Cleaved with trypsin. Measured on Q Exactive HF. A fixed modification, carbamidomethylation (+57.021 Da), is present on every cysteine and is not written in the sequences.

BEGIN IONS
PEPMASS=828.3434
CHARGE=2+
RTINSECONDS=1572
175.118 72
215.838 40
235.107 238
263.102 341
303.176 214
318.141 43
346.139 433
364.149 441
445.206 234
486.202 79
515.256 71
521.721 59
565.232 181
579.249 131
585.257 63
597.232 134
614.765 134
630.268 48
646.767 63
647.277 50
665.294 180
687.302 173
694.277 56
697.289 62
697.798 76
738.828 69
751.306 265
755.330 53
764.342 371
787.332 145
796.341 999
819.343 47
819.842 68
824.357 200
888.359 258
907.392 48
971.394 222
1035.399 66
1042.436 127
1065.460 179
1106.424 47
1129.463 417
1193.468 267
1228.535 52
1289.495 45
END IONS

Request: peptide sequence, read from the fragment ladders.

Precursor record: m/z 828.3434 | charge 2+ | neutral mass 1654.672 Da.

y ladder from the C-terminus, baseline water + proton = 19.018:
y1 175.118: +156.100 = R
y2 303.176: +128.058 = Q
y4 579.249: +276.073 = a gap (could be E + M(+15.99), in either order)
y5 694.277: +115.028 = D
y6 751.306: +57.029 = G
y7 888.359: +137.053 = H
y8 1035.399: +147.040 = M(+15.99)
y9 1106.424: +71.025 = A
y10 1193.468: +87.044 = S
What remains between the final y ion and the whole peptide (MH+)? 462.21 = residues left unassigned

Reading the b ions from the N-terminus, with a proton (1.007) as the start:
b2 263.102: +262.095 = a gap (could be D + F, or M + M, in either order)
b3 364.149: +101.047 = T

Joining the ladders at b 364.149 and y 1193.468: 99.07 = V

Together the steps give <gap 262.095>TVSAM[Oxidation]HGD<gap 276.073>QR, with each open stretch written as its mass.

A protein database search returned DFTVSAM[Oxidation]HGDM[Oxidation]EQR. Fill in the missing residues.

DF accounts for the 262.095 gap (calc. 262.095).
M[Oxidation]E accounts for the 276.073 gap (calc. 276.078).
Calculated mass 1654.672 Da; observed 1654.672 Da.

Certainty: 0.99
Interpreted peaks: 175.118 y1; 235.107 a2; 263.102 b2; 303.176 y2; 346.139 b3-H2O; 364.149 b3; 445.206 b4-H2O; 515.256 y4-CH4SO; 565.232 y10-CH4SO^2; 579.249 y4; 597.232 y10^2; 614.765 y11-CH4SO^2; 646.767 y11^2; 665.294 y12-CH4SO^2; 687.302 y6-CH4SO; 694.277 y5; 697.289 y12^2; 751.306 y6; 796.341 precursor-CH4SO^2; 819.343 precursor-H2O^2; 819.842 precursor-NH3^2; 824.357 y7-CH4SO; 888.359 y7; 971.394 y8-CH4SO; 1035.399 y8; 1042.436 y9-CH4SO; 1106.424 y9; 1129.463 y10-CH4SO; 1193.468 y10; 1228.535 y11-CH4SO